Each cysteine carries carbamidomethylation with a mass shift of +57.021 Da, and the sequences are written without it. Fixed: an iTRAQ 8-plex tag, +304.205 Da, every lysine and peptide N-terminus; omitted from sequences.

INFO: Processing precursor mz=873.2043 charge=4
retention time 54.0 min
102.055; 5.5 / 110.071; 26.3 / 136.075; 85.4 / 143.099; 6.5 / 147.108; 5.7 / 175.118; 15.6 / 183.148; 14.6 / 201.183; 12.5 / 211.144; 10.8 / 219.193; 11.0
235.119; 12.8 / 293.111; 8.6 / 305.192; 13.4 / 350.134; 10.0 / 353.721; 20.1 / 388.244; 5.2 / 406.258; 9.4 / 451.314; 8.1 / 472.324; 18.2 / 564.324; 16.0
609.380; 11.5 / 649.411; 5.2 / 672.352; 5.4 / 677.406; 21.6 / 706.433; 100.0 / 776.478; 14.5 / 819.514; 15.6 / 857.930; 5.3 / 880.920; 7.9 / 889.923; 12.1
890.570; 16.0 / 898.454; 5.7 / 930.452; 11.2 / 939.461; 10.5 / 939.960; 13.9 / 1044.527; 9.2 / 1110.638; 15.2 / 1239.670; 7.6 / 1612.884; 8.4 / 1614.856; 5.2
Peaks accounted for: 175.118: y1 +R; 472.324: y4 +AIL; 609.380: y5 +H; 305.192: y5++; 706.433: y6 +P; 353.721: y6++; 819.514: y7 +L; 1110.638: y10 +GYA; 1239.670: y11 +E; 1612.884: y14 +PIY; 406.258: b1 +T; 564.324: b3 +TG; 677.406: b4 +I; 776.478: b5 +V; 889.923: b15++; 939.461: b16++ +V; 1044.527: b18++ +PI; 880.920: b15-H2O++; 930.452: b16-H2O++; 649.411: a4; 183.148: internal PI-CO; 211.144: internal PI; 235.119: internal PH; 293.111: internal YE; 350.134: internal YEG; 102.055: imm. E; 110.071: imm. H; 136.075: imm. Y; 939.960: b16++ isotope
Best candidate: TTGIVM[Oxidation]DSGDGVSHTVPIYEGYALPHAILR
Match probability: 98%
Other possibilities: nothing close
Modifications: oxidation on M6
Calculated mass: 3488.7917 Da
Precursor mass error: -1.0 ppm
Share of listed intensity explained: 86%
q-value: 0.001

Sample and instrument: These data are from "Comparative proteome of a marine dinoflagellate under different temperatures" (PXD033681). Source species: Prorocentrum donghaiense. Conditions of this sample: material: cells; medium: K medium in filtered seawater (30 psu); itraq mix: 19, 22, 25 and 28 °C, two biological replicates each. Peptides were generated by digestion with trypsin. Instrument: Q Exactive (fragmentation by HCD).